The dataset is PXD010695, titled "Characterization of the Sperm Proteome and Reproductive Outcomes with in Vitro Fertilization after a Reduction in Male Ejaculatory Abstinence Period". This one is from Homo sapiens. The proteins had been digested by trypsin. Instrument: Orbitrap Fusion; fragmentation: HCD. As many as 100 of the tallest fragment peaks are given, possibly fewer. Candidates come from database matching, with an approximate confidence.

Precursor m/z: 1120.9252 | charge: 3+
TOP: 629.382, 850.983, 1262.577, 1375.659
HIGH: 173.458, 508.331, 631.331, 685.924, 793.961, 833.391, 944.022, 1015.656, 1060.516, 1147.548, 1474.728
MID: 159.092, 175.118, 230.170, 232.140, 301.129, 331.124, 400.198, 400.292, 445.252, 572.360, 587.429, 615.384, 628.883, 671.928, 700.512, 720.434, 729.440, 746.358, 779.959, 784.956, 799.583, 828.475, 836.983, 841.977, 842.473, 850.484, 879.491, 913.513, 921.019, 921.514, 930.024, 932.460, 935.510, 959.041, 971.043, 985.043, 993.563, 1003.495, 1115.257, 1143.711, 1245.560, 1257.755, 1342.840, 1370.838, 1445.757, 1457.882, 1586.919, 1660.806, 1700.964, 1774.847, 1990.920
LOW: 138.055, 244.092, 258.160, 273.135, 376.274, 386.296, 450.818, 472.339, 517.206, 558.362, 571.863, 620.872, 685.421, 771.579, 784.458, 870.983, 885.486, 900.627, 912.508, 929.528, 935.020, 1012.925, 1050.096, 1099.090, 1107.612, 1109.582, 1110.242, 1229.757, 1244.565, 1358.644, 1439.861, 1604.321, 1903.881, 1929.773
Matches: {"(tmt)-K(tmt)LVTDQNISENWVIDSGAVSDWNVGR": "99%"}
Modifications: a TMT 6/10/11-plex tag on the N-terminus and a TMT 6/10/11-plex tag on K1
Bond coverage: 24 of 25
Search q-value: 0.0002
Protein match: Isoform 2 of Low molecular weight phosphotyrosine protein phosphatase (ACP1, P24666-2)
Species: Homo sapiens
Observed mass: 3359.754 Da
Residues whose order the peaks leave open: N23-V24
Assigned peaks:
* 175.118 = y_1 +R
* 232.140 = y_2 +G
* 445.252 = y_4 +NV
* 631.331 = y_5 +W
* 746.358 = y_6 +D
* 833.391 = y_7 +S
* 932.460 = y_8 +V
* 1003.495 = y_9 +A
* 1060.516 = y_10 +G
* 1147.548 = y_11 +S
* 1262.577 = y_12 +D
* 1375.659 = y_13 +I
* 1474.728 = y_14 +V
* 1660.806 = y_15 +W
* 1774.847 = y_16 +N
* 1903.881 = y_17 +E
* 1990.920 = y_18 +S
* 587.429 = b_1 +(tmt)-K(tmt)
* 700.512 = b_2 +L
* 799.583 = b_3 +V
* 400.292 = b_3²⁺
* 900.627 = b_4 +T
* 450.818 = b_4²⁺
* 1015.656 = b_5 +D
* 508.331 = b_5²⁺
* 1143.711 = b_6 +Q
* 572.360 = b_6²⁺
* 1257.755 = b_7 +N
* 629.382 = b_7²⁺
* 1370.838 = b_8 +I
* 685.924 = b_8²⁺
* 1457.882 = b_9 +S
* 729.440 = b_9²⁺
* 1586.919 = b_10 +E
* 793.961 = b_10²⁺
* 1700.964 = b_11 +N
* 850.983 = b_11²⁺
* 944.022 = b_12²⁺ +W
* 993.563 = b_13²⁺ +V
* 1050.096 = b_14²⁺ +I
* 1107.612 = b_15²⁺ +D
* 1244.565 = y_12-H2O
* 1245.560 = y_12-NH3
* 1358.644 = y_13-NH3
* 620.872 = b_7-NH3²⁺
* 1439.861 = b_9-H2O
* 720.434 = b_9-H2O²⁺
* 784.956 = b_10-H2O²⁺
* 841.977 = b_11-H2O²⁺
* 842.473 = b_11-NH3²⁺
* 935.020 = b_12-H2O²⁺
* 935.510 = b_12-NH3²⁺
* 985.043 = b_13-NH3²⁺
* 1099.090 = b_15-NH3²⁺
* 771.579 = a_3
* 1229.757 = a_7
* 1342.840 = a_8
* 1115.257 = p-NH3³⁺
* 244.092 = internal DQ
* 273.135 = internal NW-CO
* 301.129 = internal NW
* 331.124 = internal SEN
* 400.198 = internal NWV
* 517.206 = internal SENW
* 159.092 = immonium W
* 230.170 = tag ion